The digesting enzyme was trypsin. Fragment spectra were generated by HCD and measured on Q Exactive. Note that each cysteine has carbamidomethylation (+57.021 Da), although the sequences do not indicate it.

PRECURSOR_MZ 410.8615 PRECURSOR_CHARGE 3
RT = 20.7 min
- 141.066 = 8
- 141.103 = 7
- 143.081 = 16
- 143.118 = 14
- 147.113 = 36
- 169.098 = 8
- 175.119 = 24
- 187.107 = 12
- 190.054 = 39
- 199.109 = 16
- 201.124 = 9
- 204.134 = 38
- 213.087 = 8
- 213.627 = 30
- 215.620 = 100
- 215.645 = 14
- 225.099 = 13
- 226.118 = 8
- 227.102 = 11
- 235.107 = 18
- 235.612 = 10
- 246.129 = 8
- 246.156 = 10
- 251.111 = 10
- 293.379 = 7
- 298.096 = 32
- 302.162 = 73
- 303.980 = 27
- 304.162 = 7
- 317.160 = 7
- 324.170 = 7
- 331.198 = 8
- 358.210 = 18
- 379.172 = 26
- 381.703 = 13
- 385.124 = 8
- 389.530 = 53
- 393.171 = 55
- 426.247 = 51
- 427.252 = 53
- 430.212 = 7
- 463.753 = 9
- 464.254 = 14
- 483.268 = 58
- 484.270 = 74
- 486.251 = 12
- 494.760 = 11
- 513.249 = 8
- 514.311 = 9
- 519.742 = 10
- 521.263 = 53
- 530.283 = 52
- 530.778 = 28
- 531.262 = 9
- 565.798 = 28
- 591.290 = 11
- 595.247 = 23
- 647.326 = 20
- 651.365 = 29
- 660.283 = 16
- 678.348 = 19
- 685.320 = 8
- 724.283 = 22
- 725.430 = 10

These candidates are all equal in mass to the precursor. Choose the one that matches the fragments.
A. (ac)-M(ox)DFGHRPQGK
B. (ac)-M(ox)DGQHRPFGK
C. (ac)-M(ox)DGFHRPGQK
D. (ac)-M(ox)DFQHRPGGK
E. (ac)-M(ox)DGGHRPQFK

D - (ac)-M(ox)DFQHRPGGK. Ion types: b and y; matched: 5 for A, 5 for B, 4 for C, 8 for D and 4 for E.

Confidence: very strong
Annotated peaks: [(147.113, "y(1)"), (187.107, "y(2)-NH3"), (190.054, "b(1)"), (204.134, "y(2)"), (358.210, "y(4)"), (381.703, "y(7)-NH3++"), (389.530, "precursor-CH4SO+++"), (463.753, "y(8)++"), (514.311, "y(5)"), (521.263, "y(9)++"), (651.365, "y(6)")]